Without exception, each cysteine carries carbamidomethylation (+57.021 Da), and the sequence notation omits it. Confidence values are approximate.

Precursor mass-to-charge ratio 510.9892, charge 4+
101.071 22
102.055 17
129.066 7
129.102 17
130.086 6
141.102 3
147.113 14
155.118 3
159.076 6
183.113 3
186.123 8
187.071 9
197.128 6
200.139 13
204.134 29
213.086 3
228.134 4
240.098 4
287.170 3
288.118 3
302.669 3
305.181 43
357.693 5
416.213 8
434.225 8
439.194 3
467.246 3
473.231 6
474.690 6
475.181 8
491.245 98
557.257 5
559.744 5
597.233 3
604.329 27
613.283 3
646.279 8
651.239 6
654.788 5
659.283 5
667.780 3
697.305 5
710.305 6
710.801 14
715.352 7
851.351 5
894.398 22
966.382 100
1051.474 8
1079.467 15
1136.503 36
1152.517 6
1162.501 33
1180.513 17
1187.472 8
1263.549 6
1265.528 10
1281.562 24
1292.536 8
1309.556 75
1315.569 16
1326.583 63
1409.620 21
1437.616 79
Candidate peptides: {"NLQQEISDLTEQLGETGK and a calcium ion in place of two protons (+37.947 Da), position not fixed by the fragments": "tentative", "NLQQEISDLTEQIGETGK + a calcium ion in place of two protons (+37.947 Da) (site open)": "tentative"}
Precursor neutral mass: 2039.928 Da
Fragment assignments for the first candidate:
ion	m/z
y1	147.113
y2	204.134
y3	305.181
y4	434.225
y5	491.245
y6	604.329
y6++	302.669
y12	1315.569
b2	228.134
b8	966.382
b9	1079.467
b10	1180.513
b11	1309.556
b12	1437.616
y1-H2O	129.102
y1-NH3	130.086
y2-H2O	186.123
y3-H2O	287.170
y4-H2O	416.213
y5-H2O	473.231
y7-H2O++	357.693
b10-H2O	1162.501
b11-NH3	1292.536
a2	200.139
a9	1051.474
a10	1152.517
a11	1281.562
a12	1409.620
internal TG	159.076
internal GE	187.071
internal GET	288.118
immonium Q	101.071
immonium E	102.055

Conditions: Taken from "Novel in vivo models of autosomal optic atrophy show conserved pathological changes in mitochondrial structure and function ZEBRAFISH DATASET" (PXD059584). Sample origin: Danio rerio. Experimental condition: material: larval heads. Digestion of the proteins employed trypsin. Data acquired on Q Exactive. Fragment m/z values are singly charged equivalents where a charge could be assigned, and as recorded otherwise.